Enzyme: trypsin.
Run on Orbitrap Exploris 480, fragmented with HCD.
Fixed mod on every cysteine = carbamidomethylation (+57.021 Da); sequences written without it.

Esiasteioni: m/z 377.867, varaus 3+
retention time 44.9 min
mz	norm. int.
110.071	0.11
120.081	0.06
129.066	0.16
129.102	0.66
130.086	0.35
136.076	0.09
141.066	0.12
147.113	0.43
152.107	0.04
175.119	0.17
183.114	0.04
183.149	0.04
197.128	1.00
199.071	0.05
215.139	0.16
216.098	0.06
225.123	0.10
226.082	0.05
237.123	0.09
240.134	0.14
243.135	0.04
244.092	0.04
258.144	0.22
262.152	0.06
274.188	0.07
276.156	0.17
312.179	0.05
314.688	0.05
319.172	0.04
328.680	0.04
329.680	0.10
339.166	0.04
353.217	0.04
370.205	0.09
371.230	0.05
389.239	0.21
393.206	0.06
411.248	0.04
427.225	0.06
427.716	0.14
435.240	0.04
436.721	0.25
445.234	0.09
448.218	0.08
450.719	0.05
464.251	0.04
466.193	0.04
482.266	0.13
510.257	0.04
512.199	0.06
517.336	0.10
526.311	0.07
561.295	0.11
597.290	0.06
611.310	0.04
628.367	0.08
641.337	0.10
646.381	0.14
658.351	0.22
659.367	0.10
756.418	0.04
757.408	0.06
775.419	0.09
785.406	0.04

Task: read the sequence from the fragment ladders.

Converting the precursor at m/z 377.867 (3+) to neutral mass gives 1130.579 Da.

y ladder, read from the C-terminal end, beginning with water plus a proton (19.018):
y1 147.113: +128.095 = K
y2 276.156: +129.043 = E
y3 389.239: +113.083 = L/I
y4 517.336: +128.097 = K
y5 646.381: +129.045 = E
y6 775.419: +129.038 = E
Last y ion to whole peptide (MH+): 356.17 = a stretch of undetermined residues

What the steps support is (356.17 Da)EEKLEK; they leave the rest open. L = Leu or Ile.

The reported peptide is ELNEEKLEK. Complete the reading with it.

ELN weighs 356.170, for the gap of 356.17.
Calculated mass 1130.582 Da; observed 1130.579 Da.

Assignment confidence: 99%
Fragment ions:
  147.113 y1
  276.156 y2
  389.239 y3
  517.336 y4
  646.381 y5
  775.419 y6
  445.234 y7²⁺
  243.135 b2
  129.102 y1-H2O
  130.086 y1-NH3
  258.144 y2-H2O
  371.230 y3-H2O
  628.367 y5-H2O
  314.688 y5-H2O²⁺
  757.408 y6-H2O
  436.721 y7-NH3²⁺
  225.123 b2-H2O
  339.166 b3-H2O
  215.139 a2